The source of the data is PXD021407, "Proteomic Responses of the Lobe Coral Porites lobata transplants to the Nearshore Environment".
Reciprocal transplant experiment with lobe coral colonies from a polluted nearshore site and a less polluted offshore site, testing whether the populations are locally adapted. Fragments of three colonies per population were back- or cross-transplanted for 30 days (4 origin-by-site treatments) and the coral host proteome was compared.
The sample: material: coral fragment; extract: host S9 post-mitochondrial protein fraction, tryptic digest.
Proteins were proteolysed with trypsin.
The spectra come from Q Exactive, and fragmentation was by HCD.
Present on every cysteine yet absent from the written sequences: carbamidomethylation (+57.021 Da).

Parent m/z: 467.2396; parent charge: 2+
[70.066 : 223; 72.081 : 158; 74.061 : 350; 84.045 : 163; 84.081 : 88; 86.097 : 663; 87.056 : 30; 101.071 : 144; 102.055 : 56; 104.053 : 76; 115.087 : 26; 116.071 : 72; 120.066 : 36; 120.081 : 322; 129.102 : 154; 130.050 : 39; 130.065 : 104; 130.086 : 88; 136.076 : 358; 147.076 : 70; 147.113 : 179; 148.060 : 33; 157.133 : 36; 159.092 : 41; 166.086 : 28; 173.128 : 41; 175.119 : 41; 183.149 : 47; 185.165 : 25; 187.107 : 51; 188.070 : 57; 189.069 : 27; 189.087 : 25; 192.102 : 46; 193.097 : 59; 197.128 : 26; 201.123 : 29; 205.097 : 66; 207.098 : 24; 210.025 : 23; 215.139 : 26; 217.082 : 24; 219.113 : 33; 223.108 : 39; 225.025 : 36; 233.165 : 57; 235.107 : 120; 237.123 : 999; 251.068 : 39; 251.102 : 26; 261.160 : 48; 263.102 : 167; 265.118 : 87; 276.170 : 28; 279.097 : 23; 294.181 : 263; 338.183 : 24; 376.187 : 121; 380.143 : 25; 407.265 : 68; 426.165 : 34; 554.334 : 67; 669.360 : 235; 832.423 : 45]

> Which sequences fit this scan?
TYDFLFK
Chance of being right: 0.99

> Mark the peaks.
  147.11 y1
  294.18 y2
  407.27 y3
  554.33 y4
  669.36 y5
  832.42 y6
  265.12 b2
  380.14 b3
  129.10 y1-H2O
  130.09 y1-NH3
  276.17 y2-H2O
  74.06 a1
  237.12 a2
  233.17 internal FL-CO
  235.11 internal DF-CO
  251.10 internal YD-CO
  261.16 internal FL
  263.10 internal DF
  279.10 internal YD
  376.19 internal DFL
  426.17 internal YDF
  84.08 imm(K-NH3)
  86.10 imm(L/I)
  120.08 imm(F)
  136.08 imm(Y)

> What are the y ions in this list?
y1, y2, y3, y4, y5 and y6.

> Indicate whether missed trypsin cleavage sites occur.
Zero missed sites.

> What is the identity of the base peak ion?
m/z 237.123, ion a2, the first 2 residues (TY), charge 1+, minus CO.

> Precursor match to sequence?
From the calculated m/z, 467.2395, an error of +0.3 ppm follows.